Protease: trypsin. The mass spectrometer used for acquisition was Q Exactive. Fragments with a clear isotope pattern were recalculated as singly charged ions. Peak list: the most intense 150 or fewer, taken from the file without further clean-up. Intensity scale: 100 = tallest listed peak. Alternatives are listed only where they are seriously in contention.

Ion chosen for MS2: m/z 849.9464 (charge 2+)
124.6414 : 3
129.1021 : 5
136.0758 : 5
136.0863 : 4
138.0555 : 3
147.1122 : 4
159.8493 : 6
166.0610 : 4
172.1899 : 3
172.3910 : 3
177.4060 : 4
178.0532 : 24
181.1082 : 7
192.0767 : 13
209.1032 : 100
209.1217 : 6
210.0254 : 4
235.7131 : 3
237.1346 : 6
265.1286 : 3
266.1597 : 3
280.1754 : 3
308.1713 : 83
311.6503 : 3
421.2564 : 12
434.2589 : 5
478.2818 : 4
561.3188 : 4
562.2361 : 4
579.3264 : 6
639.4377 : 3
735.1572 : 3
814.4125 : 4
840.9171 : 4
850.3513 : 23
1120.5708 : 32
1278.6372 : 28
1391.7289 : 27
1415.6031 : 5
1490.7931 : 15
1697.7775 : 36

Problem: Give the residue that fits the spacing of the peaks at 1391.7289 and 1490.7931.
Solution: The spacing of 99.0642 matches valine (V), whose residue mass is 99.0684.

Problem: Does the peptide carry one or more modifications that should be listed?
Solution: Yes, it is modified: carbamidomethylation on C8.

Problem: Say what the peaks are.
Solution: 147.1122 is y1, 434.2589 is y4, 1120.5708 is y10, 1278.6372 is y12, 1391.7289 is y13, 1490.7931 is y14, 209.1032 is b2, 308.1713 is b3, 421.2564 is b4, 478.2818 is b5, 579.3264 is b6, 129.1021 is y1-H2O, 561.3188 is b6-H2O, 181.1082 is a2, 280.1754 is a3, 237.1346 is int. HV

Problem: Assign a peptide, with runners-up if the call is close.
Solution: {"AHVIGTPC[+57.0215]STQISSLK": 0.99}

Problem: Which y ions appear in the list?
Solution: y1, y4, y10, y12, y13 and y14.

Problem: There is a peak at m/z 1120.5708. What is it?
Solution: Ion y10 is the peak at m/z 1120.5708: the last 10 residues (PCSTQISSLK), charge 1+.

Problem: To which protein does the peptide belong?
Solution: Oligodendrocyte-myelin glycoprotein (OMG, P23515), residues 247 to 262.

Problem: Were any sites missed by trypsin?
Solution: None.